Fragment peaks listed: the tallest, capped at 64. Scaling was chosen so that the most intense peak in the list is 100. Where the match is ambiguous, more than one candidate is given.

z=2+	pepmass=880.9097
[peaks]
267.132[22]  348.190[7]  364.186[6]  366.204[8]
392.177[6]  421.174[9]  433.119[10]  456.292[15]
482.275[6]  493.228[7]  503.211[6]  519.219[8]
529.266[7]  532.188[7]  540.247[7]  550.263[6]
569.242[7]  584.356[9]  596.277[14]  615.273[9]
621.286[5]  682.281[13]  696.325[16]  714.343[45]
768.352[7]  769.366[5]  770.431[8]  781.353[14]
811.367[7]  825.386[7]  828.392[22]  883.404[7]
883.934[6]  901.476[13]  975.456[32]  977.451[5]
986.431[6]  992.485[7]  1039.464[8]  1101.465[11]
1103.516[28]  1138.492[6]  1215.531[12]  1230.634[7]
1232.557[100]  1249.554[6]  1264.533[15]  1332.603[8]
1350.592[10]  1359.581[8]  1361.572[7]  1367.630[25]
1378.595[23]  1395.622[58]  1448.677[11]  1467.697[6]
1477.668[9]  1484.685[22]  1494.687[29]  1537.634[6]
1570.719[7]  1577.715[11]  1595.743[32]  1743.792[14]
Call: NKDQEVNFQEYVTF
Match confidence: 99%
Lower-ranked matches: n/a
Molecular formula: C79H113N19O27 | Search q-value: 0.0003 | Source protein: Protein S100-A6 (S100A6, P06703) | Peptide ends: one end was not made by the enzyme
Fragment assignments: 267.132 y2, 348.190 y3-H2O, 364.186 int YVT, 366.204 y3, 421.174 int QEY, 493.228 int EYVT, 519.219 int NFQE, 529.266 y4, 615.273 b5, 696.325 b6-H2O, 714.343 b6, 768.352 y6-H2O, 811.367 b7-NH3, 828.392 b7, 975.456 b8, 1103.516 b9, 1215.531 b10-NH3, 1232.557 b10, 1367.630 a11, 1378.595 b11-NH3, 1395.622 b11, 1477.668 b12-NH3, 1494.687 b12, 1577.715 b13-H2O, 1595.743 b13

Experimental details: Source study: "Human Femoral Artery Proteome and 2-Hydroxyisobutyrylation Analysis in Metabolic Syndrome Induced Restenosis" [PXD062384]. Sample species: Homo sapiens. Digestion: trypsin. The mass spectrometer was timsTOF Pro. Where isotope peaks gave a fragment's charge, it was converted to its singly charged m/z.